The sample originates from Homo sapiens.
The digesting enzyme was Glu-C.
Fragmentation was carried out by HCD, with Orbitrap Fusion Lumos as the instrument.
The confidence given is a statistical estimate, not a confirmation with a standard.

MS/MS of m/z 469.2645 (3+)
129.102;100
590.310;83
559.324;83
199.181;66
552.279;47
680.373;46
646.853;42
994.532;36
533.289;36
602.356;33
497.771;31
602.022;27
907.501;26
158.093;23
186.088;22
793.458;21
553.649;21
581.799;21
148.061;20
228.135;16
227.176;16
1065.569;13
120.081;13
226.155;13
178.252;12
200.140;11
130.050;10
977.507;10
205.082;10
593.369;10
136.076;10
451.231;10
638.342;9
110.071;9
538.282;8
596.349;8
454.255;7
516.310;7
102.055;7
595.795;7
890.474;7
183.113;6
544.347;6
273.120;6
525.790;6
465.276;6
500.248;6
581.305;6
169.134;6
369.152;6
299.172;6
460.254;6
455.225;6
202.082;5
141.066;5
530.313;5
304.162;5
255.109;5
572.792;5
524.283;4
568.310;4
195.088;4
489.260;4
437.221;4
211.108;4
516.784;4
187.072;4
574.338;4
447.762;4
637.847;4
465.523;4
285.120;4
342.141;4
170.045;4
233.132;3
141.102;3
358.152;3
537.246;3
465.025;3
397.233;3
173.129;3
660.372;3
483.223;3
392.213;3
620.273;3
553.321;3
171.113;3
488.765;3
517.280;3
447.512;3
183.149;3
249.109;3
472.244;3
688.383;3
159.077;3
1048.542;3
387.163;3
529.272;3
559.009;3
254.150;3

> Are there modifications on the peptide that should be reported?
No modification to report.

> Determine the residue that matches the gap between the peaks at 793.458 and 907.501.
A difference of 114.043 is observed; it matches asparagine (N), residue mass 114.043.

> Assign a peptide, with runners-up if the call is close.
ILNASNLKTFRE
Conf.: 99%
Not ruled out: none in contention

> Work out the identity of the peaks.
imm E: 102.055
imm F: 120.081
y1-18: 130.050
internal AS-18: 141.066
y1: 148.061
internal NA-28: 158.093
internal AS: 159.077
internal NA: 186.088
a2: 199.181
internal LN-28: 200.140
internal SN: 202.082
b2: 227.176
internal LN: 228.135
internal NAS-18: 255.109
internal NAS: 273.120
internal LNA: 299.172
y2: 304.162
internal NASN: 387.163
y6^2: 397.233
y3: 451.231
y7^2: 454.255
y8-18^2: 488.765
y8-17^2: 489.260
y8^2: 497.771
y9-18^2: 524.283
y9^2: 533.289
y4: 552.279
y10-18^2: 581.305
y10-17^2: 581.799
y10^2: 590.310
y11-18^2: 637.847
y11-17^2: 638.342
y11^2: 646.853
y5: 680.373
y6: 793.458
y7-17: 890.474
y7: 907.501
y8-17: 977.507
y8: 994.532
y9-17: 1048.542
y9: 1065.569

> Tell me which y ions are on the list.
y1, y2, y3, y4, y5, y6, y7, y8, y9, y10 and y11.